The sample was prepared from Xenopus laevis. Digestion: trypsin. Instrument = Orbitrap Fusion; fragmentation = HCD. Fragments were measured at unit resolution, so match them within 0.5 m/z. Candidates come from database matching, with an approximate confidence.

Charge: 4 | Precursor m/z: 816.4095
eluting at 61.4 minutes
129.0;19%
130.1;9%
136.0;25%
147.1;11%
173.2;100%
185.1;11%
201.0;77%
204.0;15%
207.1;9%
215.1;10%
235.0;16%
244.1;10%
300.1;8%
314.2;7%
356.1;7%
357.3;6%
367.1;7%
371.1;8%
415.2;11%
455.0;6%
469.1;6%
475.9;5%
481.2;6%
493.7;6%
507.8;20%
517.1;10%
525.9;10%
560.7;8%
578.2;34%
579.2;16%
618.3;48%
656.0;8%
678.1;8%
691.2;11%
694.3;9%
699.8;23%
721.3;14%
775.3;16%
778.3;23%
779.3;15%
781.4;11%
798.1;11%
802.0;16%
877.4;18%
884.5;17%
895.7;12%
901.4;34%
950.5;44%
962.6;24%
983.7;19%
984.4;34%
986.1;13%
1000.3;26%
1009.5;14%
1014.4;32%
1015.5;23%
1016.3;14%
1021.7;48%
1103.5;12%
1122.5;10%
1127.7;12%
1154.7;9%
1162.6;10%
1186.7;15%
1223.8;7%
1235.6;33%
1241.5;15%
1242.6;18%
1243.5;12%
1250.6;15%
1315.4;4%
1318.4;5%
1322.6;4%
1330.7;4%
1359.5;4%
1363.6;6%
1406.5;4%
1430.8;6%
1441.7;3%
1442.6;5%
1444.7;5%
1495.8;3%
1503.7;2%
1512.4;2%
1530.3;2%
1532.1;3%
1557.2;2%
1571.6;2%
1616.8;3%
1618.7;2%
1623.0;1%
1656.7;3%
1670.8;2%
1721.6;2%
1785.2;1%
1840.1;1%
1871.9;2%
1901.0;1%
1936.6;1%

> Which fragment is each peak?
147.1 = y1+ +K | 204.0 = y2+ +G | 367.1 = y3+ +Y | 481.2 = y4+ +N | 578.2 = y5+ +P | 778.3 = y7+ +AE | 877.4 = y8+ +V | 1014.4 = y9+ +H | 1127.7 = y10+ +I | 1241.5 = y11+ +N | 1441.7 = y13+ +SL | 1656.7 = y15+ +SQ | 950.5 = y17++ +DQ | 1315.4 = y24++ | 901.4 = y25+++ +A | 983.7 = y27+++ +TM[Oxidation] | 1021.7 = y28+++ +I | 201.0 = b2+ +TV | 314.2 = b3+ +I | 415.2 = b4+ +T | 1103.5 = b11+ | 1250.6 = b12+ +F | 1363.6 = b13+ +I | 129.0 = y1-H2O+ | 173.2 = a2+ | 507.8 = y9++ or b10-H2O++ | 136.0 = Imm-Y | 579.2 = y5+ isotope | 779.3 = y7+ isotope

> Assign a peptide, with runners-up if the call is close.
{"TVITM[Oxidation]AADRGAFIDQSQSLNIHVAEPNYGK": "99%"}

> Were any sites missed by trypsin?
1 (after R9).